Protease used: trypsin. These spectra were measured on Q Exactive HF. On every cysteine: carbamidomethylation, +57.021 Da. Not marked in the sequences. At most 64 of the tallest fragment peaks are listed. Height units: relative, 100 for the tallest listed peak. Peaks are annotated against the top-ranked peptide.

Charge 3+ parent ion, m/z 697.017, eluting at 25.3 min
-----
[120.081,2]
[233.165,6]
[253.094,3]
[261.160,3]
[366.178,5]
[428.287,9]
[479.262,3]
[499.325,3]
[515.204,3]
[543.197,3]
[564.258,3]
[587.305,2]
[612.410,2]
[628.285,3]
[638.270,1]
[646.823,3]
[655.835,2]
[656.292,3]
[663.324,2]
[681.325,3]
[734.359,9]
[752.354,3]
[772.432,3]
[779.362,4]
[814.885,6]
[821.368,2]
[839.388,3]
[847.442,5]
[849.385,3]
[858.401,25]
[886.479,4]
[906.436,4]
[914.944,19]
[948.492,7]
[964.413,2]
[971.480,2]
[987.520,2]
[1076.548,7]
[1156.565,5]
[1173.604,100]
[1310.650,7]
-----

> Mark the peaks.
564.258 = y4, 663.324 = y5, 734.359 = y6, 847.442 = y7, 948.492 = y8, 1076.548 = y9, 1173.604 = y10, 587.305 = y10(2+), 655.835 = y11(2+), 814.885 = y14(2+), 858.401 = y15(2+), 914.944 = y16(2+), 971.480 = y17(2+), 261.160 = b2, 646.823 = y11-H2O(2+), 906.436 = y16-NH3(2+), 233.165 = a2, 120.081 = F immonium

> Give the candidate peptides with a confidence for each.
FLISASCHPQTIAVCQTR
Confidence in the match: 99%

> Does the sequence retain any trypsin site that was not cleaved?
Zero.

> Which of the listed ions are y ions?
y4, y5, y6, y7, y8, y9, y10, y11, y14, y15, y16 and y17.